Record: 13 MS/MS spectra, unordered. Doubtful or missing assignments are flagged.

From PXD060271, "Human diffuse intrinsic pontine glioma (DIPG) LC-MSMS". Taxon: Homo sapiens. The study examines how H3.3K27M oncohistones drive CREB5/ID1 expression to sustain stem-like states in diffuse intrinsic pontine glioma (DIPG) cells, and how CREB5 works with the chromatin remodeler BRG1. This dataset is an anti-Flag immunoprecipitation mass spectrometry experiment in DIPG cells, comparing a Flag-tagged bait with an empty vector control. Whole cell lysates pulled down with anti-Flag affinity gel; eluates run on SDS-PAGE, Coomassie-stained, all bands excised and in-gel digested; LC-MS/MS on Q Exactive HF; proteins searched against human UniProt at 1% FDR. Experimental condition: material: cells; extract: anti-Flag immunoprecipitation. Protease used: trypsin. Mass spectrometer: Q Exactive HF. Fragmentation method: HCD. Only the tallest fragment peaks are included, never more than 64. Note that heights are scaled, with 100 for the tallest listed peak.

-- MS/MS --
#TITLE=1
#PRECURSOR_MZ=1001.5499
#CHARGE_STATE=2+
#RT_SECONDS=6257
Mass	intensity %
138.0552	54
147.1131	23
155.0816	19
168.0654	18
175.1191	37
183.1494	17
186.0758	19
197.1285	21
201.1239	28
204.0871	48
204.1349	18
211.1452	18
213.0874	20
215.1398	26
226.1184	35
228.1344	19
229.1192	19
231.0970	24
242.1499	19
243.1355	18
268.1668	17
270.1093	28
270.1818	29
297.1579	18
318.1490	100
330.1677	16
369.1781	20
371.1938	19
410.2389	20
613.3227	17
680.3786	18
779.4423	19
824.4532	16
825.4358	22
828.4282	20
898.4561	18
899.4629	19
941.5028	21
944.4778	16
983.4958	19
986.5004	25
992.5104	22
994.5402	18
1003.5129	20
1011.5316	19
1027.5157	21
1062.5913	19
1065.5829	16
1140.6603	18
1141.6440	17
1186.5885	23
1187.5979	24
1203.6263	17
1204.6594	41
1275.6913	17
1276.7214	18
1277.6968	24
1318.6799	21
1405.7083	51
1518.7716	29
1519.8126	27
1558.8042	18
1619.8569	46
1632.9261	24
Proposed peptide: VGILTLSDYVLELGHPYL, probability 90%
Taxon: Homo sapiens
What each peak is: [(270.1818, "b3"), (828.4282, "y7"), (941.5028, "y8"), (1203.6263, "y10"), (1318.6799, "y11"), (1405.7083, "y12"), (1518.7716, "y13"), (1619.8569, "y14")]

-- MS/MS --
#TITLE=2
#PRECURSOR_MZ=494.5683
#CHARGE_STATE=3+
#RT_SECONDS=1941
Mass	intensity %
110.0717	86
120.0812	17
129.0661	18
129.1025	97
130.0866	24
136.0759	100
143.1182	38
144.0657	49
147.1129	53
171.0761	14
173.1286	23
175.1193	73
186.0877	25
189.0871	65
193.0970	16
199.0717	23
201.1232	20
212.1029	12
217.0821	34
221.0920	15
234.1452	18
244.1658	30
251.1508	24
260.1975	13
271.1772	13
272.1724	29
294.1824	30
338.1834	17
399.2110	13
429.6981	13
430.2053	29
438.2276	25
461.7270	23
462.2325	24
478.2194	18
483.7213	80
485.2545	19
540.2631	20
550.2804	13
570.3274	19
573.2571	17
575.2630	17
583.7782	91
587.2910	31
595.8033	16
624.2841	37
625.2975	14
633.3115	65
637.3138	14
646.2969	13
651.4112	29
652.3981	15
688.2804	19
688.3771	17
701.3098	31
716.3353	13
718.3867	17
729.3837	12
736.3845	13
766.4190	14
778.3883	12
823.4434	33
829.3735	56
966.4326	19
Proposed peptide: DTVSLHQQC[Propionamide]SHR, probability 90%
Taxon: Homo sapiens
What each peak is: [(110.0717, "H immonium"), (175.1193, "y1"), (189.0871, "a2"), (199.0717, "b2-H2O"), (217.0821, "b2"), (338.1834, "SLH internal"), (399.2110, "y3"), (483.7213, "y7(2+)"), (540.2631, "y8(2+)"), (573.2571, "y4"), (575.2630, "y9-NH3(2+)"), (583.7782, "y9(2+)"), (633.3115, "y10(2+)"), (701.3098, "y5"), (829.3735, "y6"), (966.4326, "y7")]

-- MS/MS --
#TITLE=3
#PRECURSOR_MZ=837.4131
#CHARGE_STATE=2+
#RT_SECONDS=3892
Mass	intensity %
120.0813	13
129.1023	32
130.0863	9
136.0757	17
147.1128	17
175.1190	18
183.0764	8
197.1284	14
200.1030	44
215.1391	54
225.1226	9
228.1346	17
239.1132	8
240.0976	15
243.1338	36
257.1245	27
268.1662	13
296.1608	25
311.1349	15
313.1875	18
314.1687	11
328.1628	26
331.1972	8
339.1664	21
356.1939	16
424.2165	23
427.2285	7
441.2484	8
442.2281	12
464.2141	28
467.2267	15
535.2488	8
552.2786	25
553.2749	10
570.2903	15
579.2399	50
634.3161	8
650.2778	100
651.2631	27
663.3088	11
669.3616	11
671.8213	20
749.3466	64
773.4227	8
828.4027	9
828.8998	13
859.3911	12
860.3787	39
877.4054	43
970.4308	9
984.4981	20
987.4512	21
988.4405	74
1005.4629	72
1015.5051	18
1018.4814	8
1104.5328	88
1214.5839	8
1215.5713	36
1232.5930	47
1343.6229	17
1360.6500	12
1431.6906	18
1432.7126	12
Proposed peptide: ELAQQVQQVADD[Dehydrated]YGK, probability 85%; else another sequence or form, probability 15%
Taxon: Homo sapiens
What each peak is: [(129.1023, "y1-H2O"), (130.0863, "y1-NH3"), (136.0757, "Y immonium"), (147.1128, "y1"), (200.1030, "AQ internal"), (215.1391, "a2"), (225.1226, "b2-H2O"), (228.1346, "QV internal"), (243.1338, "b2"), (257.1245, "QQ internal"), (296.1608, "b3-H2O"), (313.1875, "LAQ internal"), (314.1687, "b3"), (328.1628, "AQQ internal"), (356.1939, "QQV internal"), (424.2165, "b4-H2O"), (427.2285, "AQQV internal"), (441.2484, "LAQQ internal"), (442.2281, "b4"), (464.2141, "y4"), (552.2786, "b5-H2O"), (570.2903, "b5"), (579.2399, "y5"), (650.2778, "y6"), (669.3616, "b6"), (671.8213, "y12-H2O(2+)"), (749.3466, "y7"), (828.4027, "p-H2O(2+)"), (828.8998, "p-NH3(2+)"), (859.3911, "y8-H2O"), (860.3787, "y8-NH3"), (877.4054, "y8"), (987.4512, "y9-H2O"), (988.4405, "y9-NH3"), (1005.4629, "y9"), (1104.5328, "y10"), (1214.5839, "y11-H2O"), (1215.5713, "y11-NH3"), (1232.5930, "y11"), (1343.6229, "y12-NH3"), (1360.6500, "y12"), (1431.6906, "y13")]

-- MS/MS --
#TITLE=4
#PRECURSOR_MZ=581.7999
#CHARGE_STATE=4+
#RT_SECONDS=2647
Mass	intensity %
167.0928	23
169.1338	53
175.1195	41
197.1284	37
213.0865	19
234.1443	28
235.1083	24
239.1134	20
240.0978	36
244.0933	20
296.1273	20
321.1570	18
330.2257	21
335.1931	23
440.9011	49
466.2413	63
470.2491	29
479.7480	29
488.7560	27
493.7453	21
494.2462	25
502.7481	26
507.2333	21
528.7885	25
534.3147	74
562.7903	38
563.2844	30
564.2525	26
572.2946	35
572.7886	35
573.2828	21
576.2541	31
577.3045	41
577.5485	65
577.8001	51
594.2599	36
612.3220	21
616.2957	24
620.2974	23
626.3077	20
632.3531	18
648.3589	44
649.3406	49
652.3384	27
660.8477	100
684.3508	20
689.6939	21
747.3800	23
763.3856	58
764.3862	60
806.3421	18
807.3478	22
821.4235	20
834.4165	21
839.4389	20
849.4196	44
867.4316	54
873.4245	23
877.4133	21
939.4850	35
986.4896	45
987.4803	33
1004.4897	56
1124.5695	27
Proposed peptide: EQDQRPLHPVANPH[Carbamidomethyl]AEISTK, probability 35%; else another sequence or form, probability 65%
What each peak is: [(169.1338, "PV-CO internal"), (197.1284, "PV internal"), (240.0978, "b2-H2O"), (244.0933, "QD internal"), (335.1931, "y3"), (440.9011, "y12(3+)"), (470.2491, "y8(2+)"), (493.7453, "b8-H2O(2+)"), (494.2462, "b8-H2O(2+) M+1"), (502.7481, "b8(2+)"), (562.7903, "y10(2+)"), (577.5485, "p-NH3(4+)"), (577.8001, "p-NH3(4+) M+1"), (612.3220, "y11(2+)"), (626.3077, "b16(3+)"), (648.3589, "y6"), (652.3384, "y12-NH3(2+)"), (660.8477, "y12(2+)"), (684.3508, "b12-H2O(2+)"), (689.6939, "y18(3+)"), (839.4389, "a7"), (849.4196, "b7-H2O"), (867.4316, "b7"), (939.4850, "y8"), (986.4896, "b8-H2O"), (1004.4897, "b8"), (1124.5695, "y10")]

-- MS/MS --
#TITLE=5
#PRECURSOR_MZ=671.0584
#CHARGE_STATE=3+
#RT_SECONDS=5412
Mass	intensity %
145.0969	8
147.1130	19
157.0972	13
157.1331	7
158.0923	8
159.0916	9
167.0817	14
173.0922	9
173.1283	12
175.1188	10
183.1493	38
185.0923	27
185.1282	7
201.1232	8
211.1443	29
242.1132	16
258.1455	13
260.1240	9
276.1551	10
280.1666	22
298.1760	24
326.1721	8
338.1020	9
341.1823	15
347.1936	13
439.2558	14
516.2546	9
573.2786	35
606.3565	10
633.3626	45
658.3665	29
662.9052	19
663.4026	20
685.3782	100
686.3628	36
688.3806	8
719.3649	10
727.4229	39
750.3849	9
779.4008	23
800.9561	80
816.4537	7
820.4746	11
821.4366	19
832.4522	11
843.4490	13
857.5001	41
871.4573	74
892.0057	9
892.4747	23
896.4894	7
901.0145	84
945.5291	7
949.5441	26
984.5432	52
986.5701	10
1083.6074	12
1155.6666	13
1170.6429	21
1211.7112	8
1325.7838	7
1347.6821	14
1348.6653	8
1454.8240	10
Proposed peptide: IPSLFEIVVR[Methyl]PTGQLAEK, probability 85%; else another sequence or form, probability 15%
Taxon: Homo sapiens
What each peak is: [(147.1130, "y1"), (183.1493, "a2"), (211.1443, "b2"), (258.1455, "y2-H2O"), (276.1551, "y2"), (280.1666, "b3-H2O"), (298.1760, "b3"), (347.1936, "y3"), (606.3565, "y11(2+)"), (633.3626, "y17(3+)"), (662.9052, "y12(2+)"), (663.4026, "y12(2+) M+1"), (727.4229, "y13(2+)"), (800.9561, "y14(2+)"), (857.5001, "y15(2+)"), (892.0057, "y16-H2O(2+)"), (901.0145, "y16(2+)"), (949.5441, "y17(2+)"), (1211.7112, "y11")]

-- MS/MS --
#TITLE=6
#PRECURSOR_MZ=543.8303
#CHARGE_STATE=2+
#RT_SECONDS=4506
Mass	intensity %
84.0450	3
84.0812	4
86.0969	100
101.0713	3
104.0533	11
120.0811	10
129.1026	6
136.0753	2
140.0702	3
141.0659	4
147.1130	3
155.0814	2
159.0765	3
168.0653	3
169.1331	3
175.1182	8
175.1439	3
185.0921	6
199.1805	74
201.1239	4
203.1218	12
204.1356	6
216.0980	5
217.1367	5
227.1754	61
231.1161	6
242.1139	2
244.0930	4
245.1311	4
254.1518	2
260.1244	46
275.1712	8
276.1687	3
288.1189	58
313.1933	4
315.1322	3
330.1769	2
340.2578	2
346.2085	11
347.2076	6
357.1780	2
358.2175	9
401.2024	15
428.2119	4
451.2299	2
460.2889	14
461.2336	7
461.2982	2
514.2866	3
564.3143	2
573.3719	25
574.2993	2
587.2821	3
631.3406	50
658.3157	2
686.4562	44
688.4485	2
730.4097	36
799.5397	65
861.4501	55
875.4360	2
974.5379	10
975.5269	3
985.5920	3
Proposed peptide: [Carbamidomethyl]-TEIIILATR, probability 45%; else TE[Carbamidomethyl]IIILATR, probability 25%; else another sequence or form, probability 30%
These differ only in where the modification sits.
What each peak is (first sequence): [(84.0450, "E-H2O immonium"), (86.0969, "L/I immonium"), (159.0765, "b1"), (175.1182, "y1"), (199.1805, "II-CO internal"), (227.1754, "II internal"), (260.1244, "a2"), (276.1687, "y2"), (288.1189, "b2"), (330.1769, "y3-NH3"), (340.2578, "III internal"), (347.2076, "y3"), (401.2024, "b3"), (460.2889, "y4"), (514.2866, "b4"), (573.3719, "y5"), (686.4562, "y6"), (799.5397, "y7")]

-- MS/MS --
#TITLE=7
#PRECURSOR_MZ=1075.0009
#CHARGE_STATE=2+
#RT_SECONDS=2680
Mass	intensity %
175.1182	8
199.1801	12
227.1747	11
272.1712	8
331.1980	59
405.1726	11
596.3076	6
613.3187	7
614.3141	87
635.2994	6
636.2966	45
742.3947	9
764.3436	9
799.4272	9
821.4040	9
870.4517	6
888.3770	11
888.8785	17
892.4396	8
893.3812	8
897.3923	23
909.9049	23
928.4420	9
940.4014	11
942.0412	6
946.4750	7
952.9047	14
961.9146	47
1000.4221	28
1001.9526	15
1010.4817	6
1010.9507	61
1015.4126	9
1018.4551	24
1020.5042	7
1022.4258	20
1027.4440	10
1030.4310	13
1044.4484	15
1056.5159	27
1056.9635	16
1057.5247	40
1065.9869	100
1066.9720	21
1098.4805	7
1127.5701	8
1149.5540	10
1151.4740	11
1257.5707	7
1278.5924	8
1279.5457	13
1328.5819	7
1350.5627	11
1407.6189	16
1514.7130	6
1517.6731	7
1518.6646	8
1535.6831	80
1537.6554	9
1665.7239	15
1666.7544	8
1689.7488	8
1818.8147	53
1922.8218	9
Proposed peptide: ILEQEEEEEQAGKPGEPSK, carrying a sodium ion in place of a proton (+21.982 Da) at an undetermined site, probability 90%
Taxon: Homo sapiens
What each peak is: [(199.1801, "a2"), (227.1747, "b2"), (331.1980, "y3"), (596.3076, "y6-H2O"), (614.3141, "y6"), (635.2994, "b5"), (764.3436, "b6"), (799.4272, "y8"), (888.3770, "y16-H2O(2+)"), (888.8785, "y16-NH3(2+)"), (893.3812, "b7"), (897.3923, "y16(2+)"), (909.9049, "b16(2+)"), (952.9047, "y17-H2O(2+)"), (961.9146, "y17(2+)"), (1001.9526, "b18(2+)"), (1018.4551, "y18(2+)"), (1022.4258, "b8"), (1065.9869, "p-H2O(2+)"), (1127.5701, "y11"), (1151.4740, "b9"), (1279.5457, "b10"), (1350.5627, "b11"), (1514.7130, "y14"), (1517.6731, "b13-H2O"), (1518.6646, "b13-NH3"), (1535.6831, "b13"), (1665.7239, "y15"), (1689.7488, "b15"), (1818.8147, "b16"), (1922.8218, "y17")]

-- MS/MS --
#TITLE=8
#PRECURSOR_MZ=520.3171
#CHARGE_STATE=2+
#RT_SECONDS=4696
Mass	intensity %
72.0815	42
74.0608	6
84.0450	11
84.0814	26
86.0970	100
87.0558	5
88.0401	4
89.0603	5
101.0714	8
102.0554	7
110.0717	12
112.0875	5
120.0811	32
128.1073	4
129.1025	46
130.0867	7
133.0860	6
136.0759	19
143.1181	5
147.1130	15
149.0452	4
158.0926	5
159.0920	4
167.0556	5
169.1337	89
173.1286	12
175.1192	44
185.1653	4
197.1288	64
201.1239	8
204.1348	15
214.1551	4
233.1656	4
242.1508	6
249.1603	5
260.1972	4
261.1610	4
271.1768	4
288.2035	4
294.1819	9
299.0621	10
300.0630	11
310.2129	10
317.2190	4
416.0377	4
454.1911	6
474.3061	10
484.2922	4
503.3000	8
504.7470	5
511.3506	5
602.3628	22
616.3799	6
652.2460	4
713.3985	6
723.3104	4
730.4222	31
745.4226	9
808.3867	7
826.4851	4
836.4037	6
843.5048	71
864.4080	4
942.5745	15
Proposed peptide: PVLQQSLVR, probability 98%
Taxon: Homo sapiens
What each peak is: [(72.0815, "V immonium"), (84.0450, "Q-NH3 immonium"), (86.0970, "L/I immonium"), (101.0714, "Q immonium"), (112.0875, "R-NH3 immonium"), (158.0926, "y1-NH3"), (169.1337, "a2"), (173.1286, "SL-CO internal"), (175.1192, "y1"), (197.1288, "b2"), (201.1239, "SL internal"), (214.1551, "LQ-CO internal"), (242.1508, "LQ internal"), (310.2129, "b3"), (474.3061, "y4"), (602.3628, "y5"), (713.3985, "y6-NH3"), (730.4222, "y6"), (826.4851, "y7-NH3"), (843.5048, "y7"), (942.5745, "y8")]

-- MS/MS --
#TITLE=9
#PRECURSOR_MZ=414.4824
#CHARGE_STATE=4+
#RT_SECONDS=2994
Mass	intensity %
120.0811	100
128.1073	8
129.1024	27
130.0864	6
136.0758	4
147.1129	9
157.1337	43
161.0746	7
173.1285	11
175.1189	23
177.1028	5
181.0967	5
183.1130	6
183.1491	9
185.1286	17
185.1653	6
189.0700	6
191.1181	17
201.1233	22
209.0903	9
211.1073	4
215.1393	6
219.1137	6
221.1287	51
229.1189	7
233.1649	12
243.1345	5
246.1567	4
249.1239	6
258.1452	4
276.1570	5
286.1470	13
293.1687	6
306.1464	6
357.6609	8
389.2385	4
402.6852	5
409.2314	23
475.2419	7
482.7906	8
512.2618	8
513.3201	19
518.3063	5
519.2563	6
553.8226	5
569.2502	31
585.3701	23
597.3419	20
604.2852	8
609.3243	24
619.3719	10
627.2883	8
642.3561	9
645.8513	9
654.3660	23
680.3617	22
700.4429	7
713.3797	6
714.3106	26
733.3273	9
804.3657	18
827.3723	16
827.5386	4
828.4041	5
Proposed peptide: VTFNSAAHNKPSLIR, probability 99%
Taxon: Homo sapiens
What each peak is: [(120.0811, "F immonium"), (173.1285, "a2"), (175.1189, "y1"), (183.1130, "b2-H2O"), (201.1233, "b2"), (482.7906, "y8(2+)"), (518.3063, "y9(2+)"), (553.8226, "y10(2+)"), (585.3701, "y5"), (597.3419, "y11(2+)"), (645.8513, "y12-NH3(2+)"), (654.3660, "y12(2+)"), (828.4041, "b8")]

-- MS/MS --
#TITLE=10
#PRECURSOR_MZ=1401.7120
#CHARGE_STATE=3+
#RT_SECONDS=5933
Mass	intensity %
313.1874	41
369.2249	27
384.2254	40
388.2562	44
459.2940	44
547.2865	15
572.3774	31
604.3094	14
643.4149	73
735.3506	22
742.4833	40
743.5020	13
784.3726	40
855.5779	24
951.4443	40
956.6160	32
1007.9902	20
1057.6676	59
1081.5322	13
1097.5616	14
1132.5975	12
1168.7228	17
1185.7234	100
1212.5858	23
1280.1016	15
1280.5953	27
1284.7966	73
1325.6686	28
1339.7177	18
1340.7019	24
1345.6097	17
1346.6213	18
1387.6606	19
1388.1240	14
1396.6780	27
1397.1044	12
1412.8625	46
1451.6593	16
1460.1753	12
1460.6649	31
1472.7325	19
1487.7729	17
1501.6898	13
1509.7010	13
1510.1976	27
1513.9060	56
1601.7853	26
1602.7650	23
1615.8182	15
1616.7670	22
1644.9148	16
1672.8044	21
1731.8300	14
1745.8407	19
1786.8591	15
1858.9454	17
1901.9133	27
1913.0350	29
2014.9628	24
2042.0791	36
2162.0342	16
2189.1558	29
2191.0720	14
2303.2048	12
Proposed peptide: AIQAYGMKPHDIFEANDLFEN[Ammonia-loss]GNMTQVQTTLVALAGLAK, probability 35%; else AIQAYGMKPHDIFEANDLFENGN[Ammonia-loss]MTQVQTTLVALAGLAK, probability 35%; else another sequence or form, probability 30%
These differ only in where the modification sits.
What each peak is (first sequence): [(313.1874, "b3"), (384.2254, "b4"), (388.2562, "y4"), (459.2940, "y5"), (547.2865, "b5"), (572.3774, "y6"), (604.3094, "b6"), (643.4149, "y7"), (735.3506, "b7"), (742.4833, "y8"), (855.5779, "y9"), (951.4443, "b17(2+)"), (956.6160, "y10"), (1007.9902, "b18(2+)"), (1057.6676, "y11"), (1081.5322, "b19(2+)"), (1097.5616, "b10"), (1185.7234, "y12"), (1212.5858, "b11"), (1280.1016, "b23(2+)"), (1280.5953, "b23(2+) M+1"), (1284.7966, "y13"), (1325.6686, "b12"), (1345.6097, "b24(2+)"), (1412.8625, "y14"), (1451.6593, "b26-NH3(2+)"), (1460.1753, "b26(2+)"), (1460.6649, "b26(2+) M+1"), (1472.7325, "b13"), (1487.7729, "y28-NH3(2+)"), (1509.7010, "b27(2+)"), (1510.1976, "b27(2+) M+1"), (1513.9060, "y15"), (1601.7853, "b14"), (1644.9148, "y16"), (1672.8044, "b15"), (1786.8591, "b16"), (1901.9133, "b17"), (1913.0350, "y19"), (2014.9628, "b18"), (2042.0791, "y20"), (2162.0342, "b19"), (2189.1558, "y21")]

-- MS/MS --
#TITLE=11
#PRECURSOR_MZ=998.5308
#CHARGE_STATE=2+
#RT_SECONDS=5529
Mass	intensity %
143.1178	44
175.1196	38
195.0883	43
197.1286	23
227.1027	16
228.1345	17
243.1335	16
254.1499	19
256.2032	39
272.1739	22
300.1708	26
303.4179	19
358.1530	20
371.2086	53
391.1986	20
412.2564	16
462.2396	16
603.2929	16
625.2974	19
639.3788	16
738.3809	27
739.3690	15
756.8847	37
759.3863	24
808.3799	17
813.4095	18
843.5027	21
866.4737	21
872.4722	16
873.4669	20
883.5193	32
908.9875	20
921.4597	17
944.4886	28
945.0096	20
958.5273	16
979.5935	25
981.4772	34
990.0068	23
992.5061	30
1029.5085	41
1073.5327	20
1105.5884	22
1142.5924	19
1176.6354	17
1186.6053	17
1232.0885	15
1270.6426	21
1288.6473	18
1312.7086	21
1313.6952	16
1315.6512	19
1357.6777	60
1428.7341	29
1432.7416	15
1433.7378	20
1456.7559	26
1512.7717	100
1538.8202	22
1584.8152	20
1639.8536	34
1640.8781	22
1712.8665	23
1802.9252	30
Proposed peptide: [Carbamidomethyl]-LLQQVSQIYQSIEFSR, probability 70%; else another sequence or form, probability 30%
What each peak is: [(143.1178, "a1"), (175.1196, "y1"), (256.2032, "a2"), (412.2564, "b3"), (639.3788, "b5"), (738.3809, "y6"), (990.0068, "p-NH3(2+)"), (1029.5085, "y8"), (1142.5924, "y9"), (1270.6426, "y10"), (1357.6777, "y11"), (1456.7559, "y12"), (1584.8152, "y13"), (1712.8665, "y14")]

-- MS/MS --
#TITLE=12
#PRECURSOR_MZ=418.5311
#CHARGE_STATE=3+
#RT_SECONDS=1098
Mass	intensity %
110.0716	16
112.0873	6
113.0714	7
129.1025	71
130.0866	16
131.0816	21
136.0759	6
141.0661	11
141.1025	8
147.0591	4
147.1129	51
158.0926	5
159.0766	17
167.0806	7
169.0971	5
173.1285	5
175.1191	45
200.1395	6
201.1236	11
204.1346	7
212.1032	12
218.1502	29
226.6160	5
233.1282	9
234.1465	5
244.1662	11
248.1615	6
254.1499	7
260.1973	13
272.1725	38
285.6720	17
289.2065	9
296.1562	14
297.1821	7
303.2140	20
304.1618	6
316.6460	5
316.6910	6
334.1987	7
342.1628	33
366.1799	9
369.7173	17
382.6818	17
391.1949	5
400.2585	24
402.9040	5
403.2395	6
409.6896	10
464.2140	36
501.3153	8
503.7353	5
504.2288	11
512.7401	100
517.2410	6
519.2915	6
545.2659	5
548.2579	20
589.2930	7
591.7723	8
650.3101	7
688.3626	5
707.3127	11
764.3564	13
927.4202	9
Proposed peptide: ASAPYNH[Carbamidomethyl]HGSR, probability 40%; else ASAPYNHH[Carbamidomethyl]GSR, probability 35%; else another sequence or form, probability 25%
These differ only in where the modification sits.
What each peak is (first sequence): [(110.0716, "H immonium"), (112.0873, "R-NH3 immonium"), (131.0816, "a2"), (136.0759, "Y immonium"), (141.0661, "b2-H2O"), (158.0926, "y1-NH3"), (159.0766, "b2"), (175.1191, "y1"), (212.1032, "b3-H2O"), (342.1628, "y8(3+)"), (382.6818, "y6(2+)"), (464.2140, "y7(2+)"), (503.7353, "y8-H2O(2+)"), (504.2288, "y8-NH3(2+)"), (512.7401, "y8(2+)"), (548.2579, "y9(2+)"), (591.7723, "y10(2+)"), (650.3101, "y5"), (764.3564, "y6"), (927.4202, "y7")]

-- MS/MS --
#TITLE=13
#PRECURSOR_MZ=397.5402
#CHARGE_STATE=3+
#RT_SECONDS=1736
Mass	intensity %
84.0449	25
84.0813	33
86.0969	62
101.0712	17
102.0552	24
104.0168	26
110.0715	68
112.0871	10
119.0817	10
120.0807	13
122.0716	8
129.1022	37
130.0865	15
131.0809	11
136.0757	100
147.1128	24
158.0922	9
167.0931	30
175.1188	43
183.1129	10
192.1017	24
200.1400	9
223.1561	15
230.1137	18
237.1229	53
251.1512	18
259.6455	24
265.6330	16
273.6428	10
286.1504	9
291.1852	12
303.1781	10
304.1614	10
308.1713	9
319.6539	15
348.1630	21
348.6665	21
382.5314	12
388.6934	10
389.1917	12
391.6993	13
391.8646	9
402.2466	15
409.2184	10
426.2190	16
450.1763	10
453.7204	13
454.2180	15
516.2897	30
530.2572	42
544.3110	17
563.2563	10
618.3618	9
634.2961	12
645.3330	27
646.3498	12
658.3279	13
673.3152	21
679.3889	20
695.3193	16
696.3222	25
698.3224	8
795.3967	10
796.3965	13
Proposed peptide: H[Carbamidomethyl]LTHENVQR, probability 50%; else [Carbamidomethyl]-HLTHENVQR, probability 15%; else another sequence or form, probability 35%
These differ only in where the modification sits.
What each peak is (first sequence): [(84.0449, "E-H2O immonium"), (86.0969, "L/I immonium"), (101.0712, "Q immonium"), (102.0552, "E immonium"), (110.0715, "H immonium"), (112.0871, "R-NH3 immonium"), (158.0922, "y1-NH3"), (167.0931, "a1"), (175.1188, "y1"), (273.6428, "b4(2+)"), (286.1504, "y2-NH3"), (303.1781, "y2"), (308.1713, "b2"), (391.6993, "y6(2+)"), (391.8646, "p-NH3(3+)"), (402.2466, "y3"), (409.2184, "b3"), (516.2897, "y4"), (645.3330, "y5")]